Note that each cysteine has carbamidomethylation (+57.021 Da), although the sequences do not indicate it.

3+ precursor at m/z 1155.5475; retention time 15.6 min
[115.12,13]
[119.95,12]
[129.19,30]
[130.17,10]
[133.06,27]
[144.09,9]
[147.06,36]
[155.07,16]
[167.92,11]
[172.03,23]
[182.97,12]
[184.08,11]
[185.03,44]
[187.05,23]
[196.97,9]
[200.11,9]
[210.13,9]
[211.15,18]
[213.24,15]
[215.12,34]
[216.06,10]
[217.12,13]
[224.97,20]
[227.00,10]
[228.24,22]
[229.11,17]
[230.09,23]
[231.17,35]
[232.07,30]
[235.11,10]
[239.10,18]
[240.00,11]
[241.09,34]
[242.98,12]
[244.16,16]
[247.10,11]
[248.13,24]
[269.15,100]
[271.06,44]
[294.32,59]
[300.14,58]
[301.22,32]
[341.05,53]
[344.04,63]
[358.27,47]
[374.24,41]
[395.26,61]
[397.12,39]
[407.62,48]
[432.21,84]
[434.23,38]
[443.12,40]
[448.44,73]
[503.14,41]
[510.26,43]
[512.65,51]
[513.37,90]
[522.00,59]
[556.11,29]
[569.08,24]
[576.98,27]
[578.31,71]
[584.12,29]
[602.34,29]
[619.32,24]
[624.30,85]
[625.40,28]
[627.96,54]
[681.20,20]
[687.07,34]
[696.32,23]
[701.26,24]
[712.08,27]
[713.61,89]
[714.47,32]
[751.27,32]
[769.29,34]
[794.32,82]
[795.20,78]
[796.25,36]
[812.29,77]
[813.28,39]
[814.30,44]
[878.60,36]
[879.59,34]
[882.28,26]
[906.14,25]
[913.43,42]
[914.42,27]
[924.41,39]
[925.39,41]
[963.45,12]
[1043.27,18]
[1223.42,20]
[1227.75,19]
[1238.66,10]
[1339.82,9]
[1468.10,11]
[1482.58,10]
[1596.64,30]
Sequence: NRSPEEVTELVLDNCLCVNGEIEGLNDTFK
Chance of being right: 99%
Modifications: only the fixed ones
Molecular formula: C145H234N40O54S2
Calculated monoisotopic mass: 3463.6235 Da
Intensity explained: 31%
Bond coverage: 17 of 29
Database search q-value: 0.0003
Measured neutral mass: 3463.621 Da
Stretches of unproven order: N1-R2, E6-V7, L12-D13, C15-E23, G24-L25
Fragment matches:
Imm-F 119.95
y1-18 129.19
y1 147.06
b4^2 228.24
b2 271.06
y2 294.32
b3 358.27
y3 395.26
y4 510.26
b9^2 522.00
b10^2 578.31
b5 584.12
y5 624.30
y5 isotope 625.40
b11^2 627.96
b6-17 696.32
y7 794.32
b7 812.29
b7 isotope 813.28
b8 913.43
b8 isotope 914.42
a12 1339.82
b13 1482.58
b14 1596.64

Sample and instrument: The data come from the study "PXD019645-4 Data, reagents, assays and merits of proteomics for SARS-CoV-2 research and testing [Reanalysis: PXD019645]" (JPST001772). Spectral libraries for DIA and PRM assays of viral proteins were also generated. Proteins were proteolysed with trypsin. Tandem mass spectra were obtained on Orbitrap Fusion Lumos. Fragment masses are of low resolution, good to about 0.5 m/z.